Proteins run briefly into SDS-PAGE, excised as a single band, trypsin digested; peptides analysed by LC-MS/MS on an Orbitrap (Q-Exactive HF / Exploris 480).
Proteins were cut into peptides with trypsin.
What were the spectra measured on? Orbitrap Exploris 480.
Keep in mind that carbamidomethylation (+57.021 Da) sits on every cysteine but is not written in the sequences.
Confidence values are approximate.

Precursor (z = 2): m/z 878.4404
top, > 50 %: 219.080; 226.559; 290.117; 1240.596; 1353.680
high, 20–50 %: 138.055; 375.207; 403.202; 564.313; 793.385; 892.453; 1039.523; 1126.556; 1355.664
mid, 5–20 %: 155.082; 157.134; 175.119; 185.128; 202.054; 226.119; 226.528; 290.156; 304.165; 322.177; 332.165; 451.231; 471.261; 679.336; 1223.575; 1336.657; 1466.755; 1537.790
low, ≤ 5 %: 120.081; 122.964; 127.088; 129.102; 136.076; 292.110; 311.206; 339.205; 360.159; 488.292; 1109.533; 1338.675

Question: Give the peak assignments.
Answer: 175.119 = y1 | 304.165 = y2 | 451.231 = y3 | 564.313 = y4 | 679.336 = y5 | 793.385 = y6 | 892.453 = y7 | 1039.523 = y8 | 1126.556 = y9 | 1240.596 = y10 | 1353.680 = y11 | 1466.755 = y12 | 1537.790 = y13 | 219.080 = b2 | 290.117 = b3 | 403.202 = b4 | 1109.533 = y9-NH3 | 1223.575 = y10-NH3 | 1336.657 = y11-NH3 | 155.082 = b2-CH4SO | 226.119 = b3-CH4SO | 339.205 = b4-CH4SO | 375.207 = a4 | 157.134 = internal-AI-CO | 185.128 = internal-AI | 332.165 = internal-M(ox)AI | 120.081 = immonium F

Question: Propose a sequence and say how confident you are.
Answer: AM(ox)AILNSFVNDIFER - firm, 99%

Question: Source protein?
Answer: Histone H2B (DAEQUDRAFT_670079, A0A165Q9W7, Daedalea quercina), residues 79 to 93 (shared; other genes: 5).

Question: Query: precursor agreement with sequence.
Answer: m/z (calc) = 878.4404; error = +0.1 ppm.